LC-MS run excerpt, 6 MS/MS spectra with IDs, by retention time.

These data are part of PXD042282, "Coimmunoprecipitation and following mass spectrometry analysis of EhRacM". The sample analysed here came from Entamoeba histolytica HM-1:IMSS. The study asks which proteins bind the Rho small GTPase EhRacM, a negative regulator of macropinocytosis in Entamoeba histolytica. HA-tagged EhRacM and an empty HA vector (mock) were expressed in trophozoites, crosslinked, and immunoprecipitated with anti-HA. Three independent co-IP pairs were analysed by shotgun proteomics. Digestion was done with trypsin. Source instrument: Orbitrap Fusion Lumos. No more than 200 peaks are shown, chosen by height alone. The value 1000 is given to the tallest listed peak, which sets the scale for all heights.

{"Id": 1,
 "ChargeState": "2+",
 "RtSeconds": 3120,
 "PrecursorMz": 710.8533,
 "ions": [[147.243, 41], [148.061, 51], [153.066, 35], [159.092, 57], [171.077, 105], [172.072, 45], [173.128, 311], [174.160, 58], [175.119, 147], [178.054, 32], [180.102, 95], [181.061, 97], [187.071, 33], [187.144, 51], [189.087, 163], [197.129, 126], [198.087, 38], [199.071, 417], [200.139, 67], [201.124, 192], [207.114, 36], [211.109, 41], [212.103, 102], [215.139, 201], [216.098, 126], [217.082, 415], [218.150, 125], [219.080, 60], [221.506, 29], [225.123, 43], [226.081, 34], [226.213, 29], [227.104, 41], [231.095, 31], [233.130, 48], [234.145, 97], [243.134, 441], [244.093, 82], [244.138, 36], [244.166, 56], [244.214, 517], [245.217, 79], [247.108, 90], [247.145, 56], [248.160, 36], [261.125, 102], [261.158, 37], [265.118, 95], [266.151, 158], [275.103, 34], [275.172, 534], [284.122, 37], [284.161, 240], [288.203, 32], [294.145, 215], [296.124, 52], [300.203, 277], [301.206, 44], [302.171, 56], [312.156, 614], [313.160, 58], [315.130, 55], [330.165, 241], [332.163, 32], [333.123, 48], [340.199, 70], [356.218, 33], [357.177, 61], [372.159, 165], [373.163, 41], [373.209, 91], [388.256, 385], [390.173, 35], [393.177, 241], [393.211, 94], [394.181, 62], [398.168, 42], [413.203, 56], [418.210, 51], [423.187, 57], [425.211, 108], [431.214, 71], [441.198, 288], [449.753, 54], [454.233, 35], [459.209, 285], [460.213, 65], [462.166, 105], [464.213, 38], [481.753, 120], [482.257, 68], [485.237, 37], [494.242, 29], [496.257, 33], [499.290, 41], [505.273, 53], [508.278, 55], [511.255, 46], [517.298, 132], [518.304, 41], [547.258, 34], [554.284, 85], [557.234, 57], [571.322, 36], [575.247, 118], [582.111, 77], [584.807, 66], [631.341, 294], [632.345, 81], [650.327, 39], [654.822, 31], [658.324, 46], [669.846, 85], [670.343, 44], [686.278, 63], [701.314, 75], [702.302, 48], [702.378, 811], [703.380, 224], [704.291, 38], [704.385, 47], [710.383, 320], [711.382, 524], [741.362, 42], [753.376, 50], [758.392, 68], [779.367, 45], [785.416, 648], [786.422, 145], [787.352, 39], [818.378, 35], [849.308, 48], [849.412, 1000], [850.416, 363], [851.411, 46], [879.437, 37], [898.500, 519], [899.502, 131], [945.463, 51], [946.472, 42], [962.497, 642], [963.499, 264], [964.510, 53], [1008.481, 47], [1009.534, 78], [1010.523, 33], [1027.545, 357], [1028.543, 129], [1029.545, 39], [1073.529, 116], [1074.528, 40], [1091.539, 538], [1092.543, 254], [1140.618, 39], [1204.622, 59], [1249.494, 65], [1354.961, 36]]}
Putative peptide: ESIEIM(ox)ANEIGAK, 99%
Matched intensity: 64%; Backbone bonds with an ion: 10 of 12; Protein match: small monomeric GTPase (EHI_192450, C4M1G5)
Fragment matches:
  849.412 y8
  702.378 y7
  785.416 y8-CH4SO
  962.497 y9
  312.156 b3-H2O
  1091.539 y10
  275.172 y3
  898.500 y9-CH4SO
  243.134 int. IE
  199.071 b2-H2O
  217.082 b2
  388.256 y4
  850.416 y8 isotope
  1027.545 y10-CH4SO
  631.341 y6
  441.198 b4-H2O
  459.209 b4
  963.499 y9 isotope
  1092.543 y10 isotope
  330.165 b3
  703.380 y7 isotope
  215.139 int. IE-CO
  201.124 y2-NH3
  189.087 a2
  786.422 y8-CH4SO isotope
  517.298 y5
  899.502 y9-CH4SO isotope
  1028.543 y10-CH4SO isotope
  216.098 int. NE-CO
  218.150 y2
  481.753 y9^2+
  1073.529 y10-H2O
  425.211 y8^2+
  462.166 int. M(ox)ANE
  261.125 int. IM(ox)
  393.211 y8-CH4SO^2+
  554.284 b5-H2O
  244.093 int. NE
  632.345 y6 isotope
  701.314 b6-H2O
  431.214 a4
  482.257 y9^2+ isotope
  200.139 y2-H2O
  460.213 b4 isotope
  357.177 int. NEI
  219.080 int. M(ox)A
  1204.622 y11
  313.160 b3-H2O isotope
  302.171 a3
  315.130 int. ANE
  449.753 y9-CH4SO^2+
  964.510 y9 2nd isotope
  945.463 y9-NH3
  233.130 int. IM(ox)-CO
  333.123 int. M(ox)AN
  704.385 y7 2nd isotope
  225.123 int. IE-H2O
  946.472 y9-NH3 isotope
  499.290 y5-H2O
  518.304 y5 isotope
  1074.528 y10-H2O isotope
  1140.618 y11-CH4SO
  1029.545 y10-CH4SO 2nd isotope
  244.138 int. IE isotope
  226.081 int. NE-H2O
  356.218 int. IEI
  332.163 int. IM(ox)A

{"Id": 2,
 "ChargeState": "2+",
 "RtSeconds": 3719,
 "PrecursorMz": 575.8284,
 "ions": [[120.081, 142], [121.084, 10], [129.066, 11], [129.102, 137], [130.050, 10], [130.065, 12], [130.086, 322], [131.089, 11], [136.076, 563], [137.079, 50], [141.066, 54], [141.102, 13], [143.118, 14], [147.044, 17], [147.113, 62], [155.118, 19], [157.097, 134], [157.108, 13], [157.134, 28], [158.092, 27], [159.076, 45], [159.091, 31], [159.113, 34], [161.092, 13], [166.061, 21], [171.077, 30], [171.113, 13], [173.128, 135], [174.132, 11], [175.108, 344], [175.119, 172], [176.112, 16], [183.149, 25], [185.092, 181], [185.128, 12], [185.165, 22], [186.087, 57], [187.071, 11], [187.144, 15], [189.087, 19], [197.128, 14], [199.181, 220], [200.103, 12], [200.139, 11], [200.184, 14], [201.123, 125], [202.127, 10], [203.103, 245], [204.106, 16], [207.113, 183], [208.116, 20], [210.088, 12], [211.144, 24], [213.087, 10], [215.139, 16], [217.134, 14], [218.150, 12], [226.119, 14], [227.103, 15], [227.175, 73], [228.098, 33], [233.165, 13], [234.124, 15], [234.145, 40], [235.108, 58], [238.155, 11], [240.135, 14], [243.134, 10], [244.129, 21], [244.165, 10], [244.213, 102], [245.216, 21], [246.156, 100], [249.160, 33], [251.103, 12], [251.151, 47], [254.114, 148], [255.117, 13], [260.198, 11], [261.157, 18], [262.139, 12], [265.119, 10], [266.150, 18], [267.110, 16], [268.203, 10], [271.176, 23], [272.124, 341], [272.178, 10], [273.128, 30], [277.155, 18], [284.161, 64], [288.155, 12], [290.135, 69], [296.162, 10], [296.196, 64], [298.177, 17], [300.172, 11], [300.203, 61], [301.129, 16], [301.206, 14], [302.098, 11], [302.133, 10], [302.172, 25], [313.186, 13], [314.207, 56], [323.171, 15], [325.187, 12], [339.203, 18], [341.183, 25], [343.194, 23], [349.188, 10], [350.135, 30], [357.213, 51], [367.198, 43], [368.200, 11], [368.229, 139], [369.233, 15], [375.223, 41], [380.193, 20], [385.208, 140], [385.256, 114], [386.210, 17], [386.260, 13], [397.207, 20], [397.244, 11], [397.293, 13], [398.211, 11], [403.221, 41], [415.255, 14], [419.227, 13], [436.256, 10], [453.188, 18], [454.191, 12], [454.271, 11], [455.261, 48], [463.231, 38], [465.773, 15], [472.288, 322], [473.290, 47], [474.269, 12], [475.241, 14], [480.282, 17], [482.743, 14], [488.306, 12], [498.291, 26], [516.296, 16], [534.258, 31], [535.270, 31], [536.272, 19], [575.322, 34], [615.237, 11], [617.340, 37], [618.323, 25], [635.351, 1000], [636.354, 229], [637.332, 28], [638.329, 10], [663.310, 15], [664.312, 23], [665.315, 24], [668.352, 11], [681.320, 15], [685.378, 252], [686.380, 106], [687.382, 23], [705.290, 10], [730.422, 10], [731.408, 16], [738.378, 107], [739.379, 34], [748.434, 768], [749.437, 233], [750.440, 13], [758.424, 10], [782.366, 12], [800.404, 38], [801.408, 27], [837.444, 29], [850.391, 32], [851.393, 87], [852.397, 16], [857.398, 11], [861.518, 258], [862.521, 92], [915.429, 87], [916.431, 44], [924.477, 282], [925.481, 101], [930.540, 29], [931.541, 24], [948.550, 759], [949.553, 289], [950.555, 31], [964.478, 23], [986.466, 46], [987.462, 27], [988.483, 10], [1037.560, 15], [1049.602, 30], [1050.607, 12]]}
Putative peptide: TTSLLYSPLR, 99%
Matched intensity: 63%; Backbone bonds with an ion: 8 of 9; Protein match: Proteasome regulatory subunit, putative (EHI_179970, C4M648)
Fragment matches:
  635.351 y5
  748.434 y6
  948.550 y8
  136.076 immonium Y
  175.108 a2
  272.124 b3-H2O
  472.288 y4
  949.553 y8 isotope
  861.518 y7
  203.103 b2
  749.437 y6 isotope
  636.354 y5 isotope
  199.181 int. LL-CO
  185.092 b2-H2O
  175.119 y1
  385.208 b4-H2O
  368.229 y3-NH3
  173.128 int. SL-CO
  201.123 int. SL
  385.256 y3
  862.521 y7 isotope
  227.175 int. LL
  290.135 b3
  296.196 int. SLL-H2O
  284.161 int. TSL-H2O
  314.207 int. SLL
  137.079 immonium Y isotope
  455.261 y4-NH3
  473.290 y4 isotope
  403.221 b4
  375.223 a4
  617.340 y5-H2O
  249.160 int. LY-CO
  950.555 y8 2nd isotope
  1049.602 y9
  171.077 int. TS-H2O
  273.128 b3-H2O isotope
  930.540 y8-H2O
  158.092 y1-NH3
  498.291 b5-H2O
  183.149 int. PL-CO
  618.323 y5-NH3
  302.172 int. TSL
  211.144 int. PL
  931.541 y8-H2O isotope
  271.176 y2-NH3
  189.087 int. TS
  277.155 int. LY
  298.177 int. SPL
  386.210 b4-H2O isotope
  731.408 y6-NH3
  176.112 a2 isotope
  204.106 b2 isotope
  369.233 y3-NH3 isotope
  465.773 y8-H2O^2+
  415.255 int. TSLL
  200.184 int. LL-CO isotope
  750.440 y6 2nd isotope
  386.260 y3 isotope
  161.092 int. TS-CO
  157.108 y1-H2O
  1050.607 y9 isotope
  251.103 int. YS
  262.139 a3
  174.132 int. SL-CO isotope
  730.422 y6-H2O
  272.178 y2-NH3 isotope
  202.127 int. SL isotope

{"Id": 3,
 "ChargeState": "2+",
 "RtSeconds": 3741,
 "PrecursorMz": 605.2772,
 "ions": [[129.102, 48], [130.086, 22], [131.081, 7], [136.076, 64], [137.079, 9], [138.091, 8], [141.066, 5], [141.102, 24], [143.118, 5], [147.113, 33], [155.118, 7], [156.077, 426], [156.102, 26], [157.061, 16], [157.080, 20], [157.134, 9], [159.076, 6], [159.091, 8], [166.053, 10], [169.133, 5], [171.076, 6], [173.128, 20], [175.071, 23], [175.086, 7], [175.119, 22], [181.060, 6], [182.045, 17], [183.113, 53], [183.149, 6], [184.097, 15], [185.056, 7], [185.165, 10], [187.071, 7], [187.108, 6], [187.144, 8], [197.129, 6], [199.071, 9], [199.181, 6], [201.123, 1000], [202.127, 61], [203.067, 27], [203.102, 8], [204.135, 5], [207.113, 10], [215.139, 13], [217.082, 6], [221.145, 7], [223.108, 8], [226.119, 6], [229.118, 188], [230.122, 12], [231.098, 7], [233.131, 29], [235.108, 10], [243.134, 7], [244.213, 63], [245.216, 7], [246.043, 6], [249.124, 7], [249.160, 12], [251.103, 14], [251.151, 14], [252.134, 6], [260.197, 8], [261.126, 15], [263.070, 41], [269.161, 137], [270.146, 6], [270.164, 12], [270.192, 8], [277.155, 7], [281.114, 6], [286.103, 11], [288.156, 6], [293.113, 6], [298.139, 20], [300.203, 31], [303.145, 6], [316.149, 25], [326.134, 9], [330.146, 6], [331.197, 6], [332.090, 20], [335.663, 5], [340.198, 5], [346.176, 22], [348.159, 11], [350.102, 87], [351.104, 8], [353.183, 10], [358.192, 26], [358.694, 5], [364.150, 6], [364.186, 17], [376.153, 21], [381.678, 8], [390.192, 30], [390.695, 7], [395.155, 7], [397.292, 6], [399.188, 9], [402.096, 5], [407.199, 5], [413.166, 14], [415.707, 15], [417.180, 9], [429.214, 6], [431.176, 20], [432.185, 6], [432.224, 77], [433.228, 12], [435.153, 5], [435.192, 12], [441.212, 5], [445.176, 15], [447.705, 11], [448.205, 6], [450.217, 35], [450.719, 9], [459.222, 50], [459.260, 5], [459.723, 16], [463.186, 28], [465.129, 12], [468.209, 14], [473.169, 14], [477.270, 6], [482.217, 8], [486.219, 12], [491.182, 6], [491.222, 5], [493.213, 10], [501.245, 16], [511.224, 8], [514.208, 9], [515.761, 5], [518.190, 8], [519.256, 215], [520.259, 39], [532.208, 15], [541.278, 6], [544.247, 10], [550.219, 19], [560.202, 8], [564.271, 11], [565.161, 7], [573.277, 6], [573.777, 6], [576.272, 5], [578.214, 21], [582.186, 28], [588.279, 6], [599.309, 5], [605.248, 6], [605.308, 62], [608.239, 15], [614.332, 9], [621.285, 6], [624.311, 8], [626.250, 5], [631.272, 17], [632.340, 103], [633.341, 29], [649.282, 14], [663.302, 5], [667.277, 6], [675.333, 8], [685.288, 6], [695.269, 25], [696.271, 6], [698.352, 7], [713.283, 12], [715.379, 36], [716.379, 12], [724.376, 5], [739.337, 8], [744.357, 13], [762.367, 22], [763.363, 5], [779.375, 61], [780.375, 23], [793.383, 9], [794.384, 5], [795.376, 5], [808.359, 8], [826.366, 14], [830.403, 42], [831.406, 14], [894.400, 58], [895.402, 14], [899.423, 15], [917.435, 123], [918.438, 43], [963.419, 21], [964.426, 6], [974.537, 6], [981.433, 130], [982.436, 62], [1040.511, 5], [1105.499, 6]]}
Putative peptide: DLSDM(ox)ISYLH, 99%
Matched intensity: 73%; Backbone bonds with an ion: 8 of 9; Protein match: Aminopeptidase (EHI_008380, C4M0L4)
Fragment matches:
  201.123 a2
  156.077 y1
  519.256 y4
  229.118 b2
  269.161 y2
  981.433 y8
  917.435 y8-CH4SO
  632.340 y5
  350.102 int. SDM(ox)
  432.224 y3
  136.076 immonium Y
  982.436 y8 isotope
  779.375 y6
  202.127 a2 isotope
  894.400 y7
  459.222 y8-CH4SO^2+
  918.438 y8-CH4SO isotope
  830.403 y7-CH4SO
  263.070 int. DM(ox)
  520.259 y4 isotope
  715.379 y6-CH4SO
  390.192 y6^2+
  233.131 int. M(ox)I-CO
  633.341 y5 isotope
  463.186 int. LSDM(ox)
  203.067 int. SD
  358.192 y6-CH4SO^2+
  316.149 b3
  175.071 int. SD-CO
  780.375 y6 isotope
  346.176 int. ISY-H2O
  376.153 int. DM(ox)I
  963.419 y8-H2O
  578.214 b5
  332.090 int. SDM(ox)-H2O
  298.139 b3-H2O
  431.176 b4
  157.080 y1 isotope
  550.219 a5
  364.186 int. ISY
  501.245 y4-H2O
  459.723 y8-CH4SO^2+ isotope
  261.126 int. M(ox)I
  415.707 y7-CH4SO^2+
  831.406 y7-CH4SO isotope
  251.151 y2-H2O
  895.402 y7 isotope
  413.166 b4-H2O
  251.103 int. SY
  249.160 int. YL-CO
  716.379 y6-CH4SO isotope
  270.164 y2 isotope
  433.228 y3 isotope
  230.122 b2 isotope
  348.159 int. M(ox)IS
  447.705 y7^2+
  614.332 y5-H2O
  137.079 immonium Y isotope
  482.217 y8-H2O^2+
  560.202 b5-H2O
  223.108 int. SY-CO
  351.104 int. SDM(ox) isotope
  511.224 int. M(ox)ISY
  185.056 int. SD-H2O
  277.155 int. YL
  390.695 y6^2+ isotope
  330.146 int. M(ox)IS-H2O
  573.277 precursor-CH4SO^2+
  964.426 y8-H2O isotope
  573.777 precursor-CH4SO^2+ isotope
  448.205 y7^2+ isotope
  288.156 a3
  477.270 int. ISYL
  358.694 y6-CH4SO^2+ isotope
  491.222 y8^2+

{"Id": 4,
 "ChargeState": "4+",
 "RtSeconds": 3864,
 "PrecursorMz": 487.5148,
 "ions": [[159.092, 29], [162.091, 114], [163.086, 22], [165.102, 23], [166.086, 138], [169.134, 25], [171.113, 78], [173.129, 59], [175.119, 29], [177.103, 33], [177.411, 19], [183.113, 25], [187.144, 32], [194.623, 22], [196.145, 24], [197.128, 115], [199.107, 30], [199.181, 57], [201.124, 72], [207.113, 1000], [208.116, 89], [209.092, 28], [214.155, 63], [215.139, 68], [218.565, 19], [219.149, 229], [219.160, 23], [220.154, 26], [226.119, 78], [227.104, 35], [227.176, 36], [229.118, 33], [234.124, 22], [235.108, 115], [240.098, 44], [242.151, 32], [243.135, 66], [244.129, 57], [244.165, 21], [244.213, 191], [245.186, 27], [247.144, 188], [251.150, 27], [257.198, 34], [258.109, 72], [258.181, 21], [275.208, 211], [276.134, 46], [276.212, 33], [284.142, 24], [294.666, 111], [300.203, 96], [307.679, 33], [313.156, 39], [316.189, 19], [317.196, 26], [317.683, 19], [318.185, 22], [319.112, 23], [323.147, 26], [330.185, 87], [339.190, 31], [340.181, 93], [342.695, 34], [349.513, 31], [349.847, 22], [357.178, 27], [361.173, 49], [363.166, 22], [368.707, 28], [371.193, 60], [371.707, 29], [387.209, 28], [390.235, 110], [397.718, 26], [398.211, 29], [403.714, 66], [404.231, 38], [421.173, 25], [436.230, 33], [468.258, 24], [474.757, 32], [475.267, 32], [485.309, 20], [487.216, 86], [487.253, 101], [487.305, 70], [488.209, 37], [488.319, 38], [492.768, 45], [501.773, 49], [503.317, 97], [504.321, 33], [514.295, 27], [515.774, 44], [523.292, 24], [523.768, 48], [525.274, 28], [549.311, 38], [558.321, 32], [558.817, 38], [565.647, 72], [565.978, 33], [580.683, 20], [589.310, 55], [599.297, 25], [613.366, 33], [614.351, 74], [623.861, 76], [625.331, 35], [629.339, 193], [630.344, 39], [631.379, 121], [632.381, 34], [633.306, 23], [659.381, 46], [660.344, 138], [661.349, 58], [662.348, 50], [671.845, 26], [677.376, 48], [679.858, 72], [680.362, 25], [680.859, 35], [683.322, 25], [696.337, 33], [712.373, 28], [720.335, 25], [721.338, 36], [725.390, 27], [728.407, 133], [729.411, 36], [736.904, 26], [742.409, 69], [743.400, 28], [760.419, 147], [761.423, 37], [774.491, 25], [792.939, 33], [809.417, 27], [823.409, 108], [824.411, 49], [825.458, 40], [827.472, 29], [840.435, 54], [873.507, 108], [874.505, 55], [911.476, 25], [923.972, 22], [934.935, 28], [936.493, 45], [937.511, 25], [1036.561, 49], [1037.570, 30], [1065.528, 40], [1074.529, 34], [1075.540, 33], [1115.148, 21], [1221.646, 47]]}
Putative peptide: SFQILHNAYLEQIDKK, 99%
Matched intensity: 37%; Backbone bonds with an ion: 12 of 15; Protein match: UTP--glucose-1-phosphate uridylyltransferase (EHI_000440, C4LZ95)
Fragment matches:
  207.113 a2
  275.208 y2
  760.419 y6
  631.379 y5
  235.108 b2
  390.235 y3
  823.409 b7-NH3
  873.507 y7
  503.317 y4
  208.116 a2 isotope
  614.351 y5-NH3
  679.858 y11^2+
  742.409 y6-H2O
  371.193 int. LEQ
  874.505 y7 isotope
  840.435 b7
  824.411 b7-NH3 isotope
  1036.561 y8
  1221.646 y10
  761.423 y6 isotope
  680.859 y11^2+ 2nd isotope
  632.381 y5 isotope
  257.198 y2-H2O
  1074.529 b9
  307.679 y5-NH3^2+
  436.230 int. LHNA
  792.939 y13^2+
  1075.540 b9 isotope
  276.212 y2 isotope
  613.366 y5-H2O
  504.321 y4 isotope
  1037.570 y8 isotope
  371.707 y6-H2O^2+
  743.400 y6-NH3
  357.178 int. QID
  323.147 int. HNA
  911.476 b8
  680.362 y11^2+ isotope
  363.166 b3
  258.181 y2-NH3
  485.309 y4-H2O
  316.189 y5^2+

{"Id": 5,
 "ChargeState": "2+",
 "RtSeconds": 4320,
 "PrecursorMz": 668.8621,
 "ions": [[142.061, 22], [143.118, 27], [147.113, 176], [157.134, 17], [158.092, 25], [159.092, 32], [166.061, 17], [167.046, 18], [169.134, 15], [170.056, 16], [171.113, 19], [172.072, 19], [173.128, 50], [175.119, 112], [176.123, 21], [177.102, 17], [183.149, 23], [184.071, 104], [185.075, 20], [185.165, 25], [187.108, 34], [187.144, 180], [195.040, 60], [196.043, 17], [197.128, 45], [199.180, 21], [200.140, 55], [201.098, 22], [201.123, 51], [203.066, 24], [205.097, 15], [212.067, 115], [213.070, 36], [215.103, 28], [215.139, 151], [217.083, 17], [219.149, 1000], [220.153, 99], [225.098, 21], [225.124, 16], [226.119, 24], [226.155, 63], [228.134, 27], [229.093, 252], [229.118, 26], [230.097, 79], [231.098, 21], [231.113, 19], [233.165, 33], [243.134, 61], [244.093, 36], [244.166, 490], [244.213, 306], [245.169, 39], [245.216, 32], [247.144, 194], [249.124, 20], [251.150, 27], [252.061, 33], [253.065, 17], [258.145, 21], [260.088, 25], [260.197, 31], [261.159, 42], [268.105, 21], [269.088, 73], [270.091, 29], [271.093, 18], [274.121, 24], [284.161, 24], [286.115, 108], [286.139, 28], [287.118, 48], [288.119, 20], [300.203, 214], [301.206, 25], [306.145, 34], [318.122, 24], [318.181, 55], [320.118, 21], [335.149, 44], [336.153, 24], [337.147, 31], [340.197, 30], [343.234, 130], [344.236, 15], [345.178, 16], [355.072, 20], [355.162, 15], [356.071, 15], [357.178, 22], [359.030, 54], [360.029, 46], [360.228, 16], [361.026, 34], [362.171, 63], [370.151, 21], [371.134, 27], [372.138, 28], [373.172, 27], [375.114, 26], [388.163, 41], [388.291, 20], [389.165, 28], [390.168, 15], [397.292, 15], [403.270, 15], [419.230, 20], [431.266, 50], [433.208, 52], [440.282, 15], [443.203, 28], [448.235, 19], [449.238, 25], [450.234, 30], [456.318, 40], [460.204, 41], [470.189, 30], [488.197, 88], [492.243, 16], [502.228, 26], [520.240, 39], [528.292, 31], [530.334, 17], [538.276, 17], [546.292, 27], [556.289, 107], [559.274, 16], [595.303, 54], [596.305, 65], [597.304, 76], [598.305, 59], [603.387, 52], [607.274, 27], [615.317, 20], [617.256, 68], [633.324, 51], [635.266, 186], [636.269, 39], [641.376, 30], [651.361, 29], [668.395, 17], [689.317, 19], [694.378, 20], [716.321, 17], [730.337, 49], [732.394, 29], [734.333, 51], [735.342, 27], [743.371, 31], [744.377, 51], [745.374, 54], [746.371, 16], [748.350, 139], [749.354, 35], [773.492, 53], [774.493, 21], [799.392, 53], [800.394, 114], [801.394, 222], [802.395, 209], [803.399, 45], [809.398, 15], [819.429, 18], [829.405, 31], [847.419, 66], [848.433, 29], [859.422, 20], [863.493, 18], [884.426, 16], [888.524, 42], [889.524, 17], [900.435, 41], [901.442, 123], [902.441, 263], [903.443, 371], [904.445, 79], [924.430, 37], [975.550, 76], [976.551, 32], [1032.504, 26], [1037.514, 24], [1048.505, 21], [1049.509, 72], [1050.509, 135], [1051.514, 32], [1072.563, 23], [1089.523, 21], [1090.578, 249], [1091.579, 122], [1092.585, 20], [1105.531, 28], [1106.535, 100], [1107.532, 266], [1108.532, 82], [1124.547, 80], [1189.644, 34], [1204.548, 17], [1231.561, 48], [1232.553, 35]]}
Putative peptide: FVDSDGLFIVPK, 99%
Matched intensity: 29%; Backbone bonds with an ion: 10 of 11; Protein match: Phosphoglucomutase/phosphomannomutase family protein (EHI_084950, C4M1K5)
Fragment matches:
  219.149 a2
  244.166 y2
  1090.578 y10
  247.144 b2
  147.113 y1
  343.234 y3
  1091.579 y10 isotope
  220.153 a2 isotope
  975.550 y9
  362.171 b3
  226.155 y2-H2O
  318.181 int. GLF
  773.492 y7
  433.208 int. DGLF
  603.387 y5
  734.333 b7
  431.266 int. GLFI
  888.524 y8
  456.318 y4
  245.169 y2 isotope
  1189.644 y11
  976.551 y9 isotope
  286.139 int. DGL
  735.342 b7 isotope
  373.172 int. SDGL
  375.114 int. DSDG
  260.088 int. SDG
  1072.563 y10-H2O
  774.493 y7 isotope
  1092.585 y10 2nd isotope
  716.321 b7-H2O
  889.524 y8 isotope
  360.228 int. FIV
  344.236 y3 isotope

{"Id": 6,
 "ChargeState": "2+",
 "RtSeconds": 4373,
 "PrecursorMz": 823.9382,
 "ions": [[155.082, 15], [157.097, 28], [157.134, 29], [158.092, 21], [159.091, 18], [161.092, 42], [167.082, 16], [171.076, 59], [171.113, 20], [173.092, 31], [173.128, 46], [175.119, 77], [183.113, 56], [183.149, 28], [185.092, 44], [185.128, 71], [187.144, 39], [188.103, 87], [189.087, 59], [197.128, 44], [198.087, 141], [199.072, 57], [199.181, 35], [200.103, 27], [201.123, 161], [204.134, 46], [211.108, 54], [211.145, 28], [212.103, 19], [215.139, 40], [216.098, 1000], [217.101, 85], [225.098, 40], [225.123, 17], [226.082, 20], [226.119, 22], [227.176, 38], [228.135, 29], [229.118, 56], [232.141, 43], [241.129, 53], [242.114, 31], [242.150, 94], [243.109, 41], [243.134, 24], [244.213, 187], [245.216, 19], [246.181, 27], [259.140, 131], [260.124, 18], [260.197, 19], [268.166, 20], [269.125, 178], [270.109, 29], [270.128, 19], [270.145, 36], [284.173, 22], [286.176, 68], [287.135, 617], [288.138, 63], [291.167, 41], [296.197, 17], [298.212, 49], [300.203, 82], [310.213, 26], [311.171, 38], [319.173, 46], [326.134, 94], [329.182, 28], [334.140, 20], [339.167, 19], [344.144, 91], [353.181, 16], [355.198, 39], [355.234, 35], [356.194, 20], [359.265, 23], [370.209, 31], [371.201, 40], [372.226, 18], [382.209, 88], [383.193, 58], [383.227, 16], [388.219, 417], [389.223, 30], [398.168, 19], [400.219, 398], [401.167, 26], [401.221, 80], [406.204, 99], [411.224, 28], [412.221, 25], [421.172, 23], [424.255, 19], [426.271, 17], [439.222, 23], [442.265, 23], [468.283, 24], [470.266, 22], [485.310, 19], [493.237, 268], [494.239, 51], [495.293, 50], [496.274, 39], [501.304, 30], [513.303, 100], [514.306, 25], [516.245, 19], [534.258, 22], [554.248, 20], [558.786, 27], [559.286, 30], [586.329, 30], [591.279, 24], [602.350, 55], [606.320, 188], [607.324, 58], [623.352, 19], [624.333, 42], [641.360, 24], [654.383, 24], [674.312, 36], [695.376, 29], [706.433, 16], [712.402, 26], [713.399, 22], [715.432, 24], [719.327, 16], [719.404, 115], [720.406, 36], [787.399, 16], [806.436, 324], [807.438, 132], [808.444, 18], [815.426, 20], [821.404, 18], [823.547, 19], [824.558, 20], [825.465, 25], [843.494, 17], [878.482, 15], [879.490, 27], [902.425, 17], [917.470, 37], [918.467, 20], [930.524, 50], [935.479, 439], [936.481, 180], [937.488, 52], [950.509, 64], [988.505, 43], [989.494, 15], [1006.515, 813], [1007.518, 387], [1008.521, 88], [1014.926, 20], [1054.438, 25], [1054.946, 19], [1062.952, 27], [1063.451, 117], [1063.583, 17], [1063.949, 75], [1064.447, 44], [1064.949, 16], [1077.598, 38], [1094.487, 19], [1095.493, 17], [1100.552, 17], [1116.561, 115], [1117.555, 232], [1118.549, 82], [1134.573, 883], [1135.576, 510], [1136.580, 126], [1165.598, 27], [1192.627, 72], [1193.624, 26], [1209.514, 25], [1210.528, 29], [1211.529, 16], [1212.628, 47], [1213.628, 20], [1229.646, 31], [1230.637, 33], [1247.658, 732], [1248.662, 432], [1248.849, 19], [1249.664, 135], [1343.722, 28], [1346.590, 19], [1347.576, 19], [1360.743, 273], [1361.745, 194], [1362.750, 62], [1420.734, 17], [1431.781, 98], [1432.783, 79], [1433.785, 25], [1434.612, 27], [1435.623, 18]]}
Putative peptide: NTALLQAESLLSSSGR, 99%
Matched intensity: 75%; Backbone bonds with an ion: 14 of 15; Protein match: Villidin, putative (EHI_021270, C4M042)
Fragment matches:
  216.098 b2
  1134.573 y11
  1006.515 y10
  1247.658 y12
  287.135 b3
  1135.576 y11 isotope
  935.479 y9
  1248.662 y12 isotope
  400.219 b4
  1007.518 y10 isotope
  806.436 y8
  1360.743 y13
  493.237 y5
  1117.555 y11-NH3
  1361.745 y13 isotope
  606.320 y6
  936.481 y9 isotope
  269.125 b3-H2O
  201.123 int. SL
  198.087 b2-H2O
  1249.664 y12 2nd isotope
  807.438 y8 isotope
  259.140 a3
  1136.580 y11 2nd isotope
  1116.561 y11-H2O
  719.404 y7
  513.303 b5
  406.204 y4
  1431.781 y14
  242.150 int. LQ
  382.209 b4-H2O
  1008.521 y10 2nd isotope
  188.103 a2
  217.101 b2 isotope
  1118.549 y11-NH3 isotope
  401.221 b4 isotope
  1432.783 y14 isotope
  175.119 y1
  185.128 int. AL
  286.176 int. TAL
  288.138 b3 isotope
  1362.750 y13 2nd isotope
  607.324 y6 isotope
  383.193 b4-NH3
  199.072 b2-NH3
  183.113 int. SL-H2O
  937.488 y9 2nd isotope
  494.239 y5 isotope
  495.293 b5-H2O
  298.212 int. ALL
  173.128 int. SL-CO
  319.173 y3
  232.141 y2
  988.505 y10-H2O
  624.333 y12^2+
  496.274 b5-NH3
  227.176 int. LL
  917.470 y9-H2O
  720.406 y7 isotope
  199.181 int. LL-CO
  355.234 int. LLQ
  1230.637 y12-NH3
  1229.646 y12-H2O
  173.092 int. TA
  559.286 y11-H2O^2+ isotope
  695.376 b7-NH3
  270.109 b3-NH3
  157.134 int. AL-CO
  1343.722 y13-NH3
  558.786 y11-H2O^2+
  200.103 int. QA
  712.402 b7
  1433.785 y14 2nd isotope
  514.306 b5 isotope
  641.360 b6
  713.399 b7 isotope
  158.092 y1-NH3
  268.166 int. TAL-H2O
  918.467 y9-H2O isotope
  815.426 precursor-NH3^2+
  270.128 b3-H2O isotope
  485.310 a5
  623.352 b6-H2O
  808.444 y8 2nd isotope
  372.226 a4
  426.271 int. ALLQ
  155.082 int. TA-H2O
  989.494 y10-NH3
Probably mixed in: EVDIDFSQITIPSGK (2+), giving y2 204.134, b2 229.118, y3 291.167, b3 344.144, y4 388.219, y5 501.304, y6 602.350, y7 715.432, b6 719.327, y8 843.494, y9 930.524, y10 1077.598, y11 1192.627, y13 1420.734